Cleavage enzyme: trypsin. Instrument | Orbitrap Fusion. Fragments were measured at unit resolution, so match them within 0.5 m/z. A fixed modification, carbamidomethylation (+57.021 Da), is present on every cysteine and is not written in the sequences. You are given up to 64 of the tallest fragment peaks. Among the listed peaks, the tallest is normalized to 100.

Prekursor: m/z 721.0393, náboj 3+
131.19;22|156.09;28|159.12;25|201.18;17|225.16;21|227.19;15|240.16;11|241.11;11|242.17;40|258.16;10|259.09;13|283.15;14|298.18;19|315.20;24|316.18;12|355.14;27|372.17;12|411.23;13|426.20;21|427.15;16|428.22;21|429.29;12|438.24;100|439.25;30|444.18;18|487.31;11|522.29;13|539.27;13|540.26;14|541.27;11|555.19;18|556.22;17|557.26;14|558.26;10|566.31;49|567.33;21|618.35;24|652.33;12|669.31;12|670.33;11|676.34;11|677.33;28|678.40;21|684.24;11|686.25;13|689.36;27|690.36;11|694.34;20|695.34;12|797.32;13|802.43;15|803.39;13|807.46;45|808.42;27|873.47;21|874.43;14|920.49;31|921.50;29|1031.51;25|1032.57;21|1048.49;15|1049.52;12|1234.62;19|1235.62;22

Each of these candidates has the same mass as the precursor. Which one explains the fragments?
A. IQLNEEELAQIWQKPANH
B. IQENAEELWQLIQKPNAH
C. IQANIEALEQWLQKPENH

B, that is, IQENAEELWQLIQKPNAH.

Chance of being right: 99%
Fragment ions: 156.09 [y1] | 159.12 [imm(W)] | 225.16 [b2-NH3] | 227.19 [y2] | 242.17 [b2] | 438.24 [y4] | 439.25 [y4 iso1] | 539.27 [b5-NH3] | 566.31 [y5] | 567.33 [y5 iso1] | 676.34 [y6-H2O] | 694.34 [y6] | 797.32 [b7-NH3] | 807.46 [y7] | 808.42 [y7 iso1] | 920.49 [y8] | 1048.49 [y9] | 1049.52 [y9 iso1] | 1234.62 [y10]